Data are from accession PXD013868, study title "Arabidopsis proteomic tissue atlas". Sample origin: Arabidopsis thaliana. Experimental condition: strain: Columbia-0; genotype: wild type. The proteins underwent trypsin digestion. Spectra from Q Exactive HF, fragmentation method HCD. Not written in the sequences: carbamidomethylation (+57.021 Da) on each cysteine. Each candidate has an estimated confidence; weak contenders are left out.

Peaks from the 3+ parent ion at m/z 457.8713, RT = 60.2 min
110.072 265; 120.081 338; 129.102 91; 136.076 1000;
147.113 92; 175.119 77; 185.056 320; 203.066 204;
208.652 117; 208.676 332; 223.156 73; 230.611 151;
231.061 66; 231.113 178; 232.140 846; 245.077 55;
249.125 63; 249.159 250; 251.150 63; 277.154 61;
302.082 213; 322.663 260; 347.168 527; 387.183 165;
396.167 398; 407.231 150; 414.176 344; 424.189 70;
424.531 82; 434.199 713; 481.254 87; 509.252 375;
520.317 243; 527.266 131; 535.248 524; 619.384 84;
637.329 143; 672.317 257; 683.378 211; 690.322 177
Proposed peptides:
#1 EFHIYM[+15.9949]TSDGR	0.99
Modifications: oxidation on M6; Elemental formula: C59H86N16O20S; Precursor mass error: -0.3 ppm; Intensity explained: 72%; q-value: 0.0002; Precursor neutral mass: 1370.592 Da
Matched peaks:
110.072 265 <immonium H>; 120.081 338 <immonium F>; 129.102 91 <unassigned>; 136.076 1000 <immonium Y>;
147.113 92 <unassigned>; 175.119 77 <y1+>; 185.056 320 <int(SD-H2O)>; 203.066 204 <int(SD)>;
208.652 117 <unassigned>; 208.676 332 <unassigned>; 223.156 73 <int(HI-CO)>; 230.611 151 <unassigned>;
231.061 66 <unassigned>; 231.113 178 <unassigned>; 232.140 846 <y2+>; 245.077 55 <unassigned>;
249.125 63 <a2+>; 249.159 250 <int(IY-CO)>; 251.150 63 <int(HI)>; 277.154 61 <int(IY)>;
302.082 213 <unassigned>; 322.663 260 <unassigned>; 347.168 527 <y3+>; 387.183 165 <unassigned>;
396.167 398 <b3-H2O+>; 407.231 150 <unassigned>; 414.176 344 <b3+>; 424.189 70 <int(IYM[+15.9949])>;
424.531 82 <unassigned>; 434.199 713 <y4+>; 481.254 87 <unassigned>; 509.252 375 <b4-H2O+>;
520.317 243 <unassigned>; 527.266 131 <b4+>; 535.248 524 <y5+>; 619.384 84 <unassigned>;
637.329 143 <unassigned>; 672.317 257 <b5-H2O+>; 683.378 211 <unassigned>; 690.322 177 <b5+>